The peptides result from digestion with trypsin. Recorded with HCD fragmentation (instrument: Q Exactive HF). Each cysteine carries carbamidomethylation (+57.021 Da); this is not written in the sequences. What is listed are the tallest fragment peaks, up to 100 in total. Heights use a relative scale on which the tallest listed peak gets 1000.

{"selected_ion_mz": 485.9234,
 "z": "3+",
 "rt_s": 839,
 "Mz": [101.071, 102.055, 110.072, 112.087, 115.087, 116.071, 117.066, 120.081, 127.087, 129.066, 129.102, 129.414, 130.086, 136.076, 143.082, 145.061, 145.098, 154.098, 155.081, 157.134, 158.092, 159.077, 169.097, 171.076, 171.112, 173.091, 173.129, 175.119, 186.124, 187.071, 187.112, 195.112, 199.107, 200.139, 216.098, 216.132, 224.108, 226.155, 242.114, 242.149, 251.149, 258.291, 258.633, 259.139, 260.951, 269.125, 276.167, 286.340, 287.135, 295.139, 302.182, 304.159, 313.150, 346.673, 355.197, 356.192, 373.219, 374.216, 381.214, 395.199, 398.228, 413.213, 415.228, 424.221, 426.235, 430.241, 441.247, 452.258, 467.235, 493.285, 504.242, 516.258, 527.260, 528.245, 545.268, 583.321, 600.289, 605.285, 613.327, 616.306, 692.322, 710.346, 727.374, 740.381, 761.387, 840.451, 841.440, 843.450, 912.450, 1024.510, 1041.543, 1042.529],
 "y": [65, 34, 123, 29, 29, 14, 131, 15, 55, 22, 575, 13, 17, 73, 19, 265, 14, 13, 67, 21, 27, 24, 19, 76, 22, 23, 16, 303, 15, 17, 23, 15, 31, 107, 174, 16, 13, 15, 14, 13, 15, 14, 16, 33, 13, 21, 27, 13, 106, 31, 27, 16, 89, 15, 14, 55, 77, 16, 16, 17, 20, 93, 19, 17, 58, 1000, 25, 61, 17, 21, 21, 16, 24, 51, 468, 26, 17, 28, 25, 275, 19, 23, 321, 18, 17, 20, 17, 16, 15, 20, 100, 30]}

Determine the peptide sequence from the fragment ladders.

With a charge of 3+, the precursor at m/z 485.9234 amounts to 1454.748 Da as a neutral molecule.

y ladder, read from the C-terminal end, beginning with water plus a proton (19.018):
y1 175.119: +156.101 = R
y2 276.167: +101.048 = T
y3 373.219: +97.052 = P
y4 430.241: +57.022 = G
y5 545.268: +115.027 = D
y6 616.306: +71.038 = A
Gap between the last y ion and the whole peptide (MH+): 839.45 = a gap of unknown composition

Start at 1.007 (a proton) and follow the b series from the N-terminus:
b2 145.061: +144.054 = a gap that fits G + S (order open)
b3 216.098: +71.037 = A
b4 287.135: +71.037 = A
b5 415.228: +128.093 = K
b7 613.327: +198.099 = a gap that fits P + T (order open)
b8 727.374: +114.047 = N
b9 840.451: +113.077 = L/I

From these steps alone: {144.054}AAK{198.099}NLADGPTR. L stands for leucine or isoleucine, which have the same mass.

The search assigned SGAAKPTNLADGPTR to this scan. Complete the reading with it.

- SG: calculated 144.053, observed 144.054
- PT: calculated 198.100, observed 198.099
The peptide's calculated mass is 1454.748 Da.

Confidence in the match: near certain
Ion assignments:
430.241 → y(4)
545.268 → y(5)
727.374 → b(8)
175.119 → y(1)
616.306 → y(6)
145.061 → b(2)
216.098 → b(3)
117.066 → a(2)
200.139 → internal-AK
287.135 → b(4)
413.213 → y(4)-NH3
313.150 → internal-PTN
373.219 → y(3)
155.081 → internal-GP
101.071 → internal-GA-CO
426.235 → internal-PTNL
127.087 → internal-GP-CO
356.192 → y(3)-NH3
528.245 → y(5)-NH3
259.139 → y(2)-NH3
295.139 → internal-PTN-H2O
199.107 → internal-PT
115.087 → internal-AA-CO
112.087 → immonium R-NH3
158.092 → y(1)-NH3
276.167 → y(2)
613.327 → b(7)
441.247 → internal-KPTN
527.260 → y(5)-H2O
159.077 → internal-AD-CO
710.346 → b(8)-NH3
187.112 → y(3)^2+
129.066 → internal-GA
171.112 → internal-PT-CO
269.125 → b(4)-H2O
840.451 → b(9)
1024.510 → y(10)-NH3
415.228 → b(5)
143.082 → internal-AA
187.071 → internal-AD
226.155 → internal-KP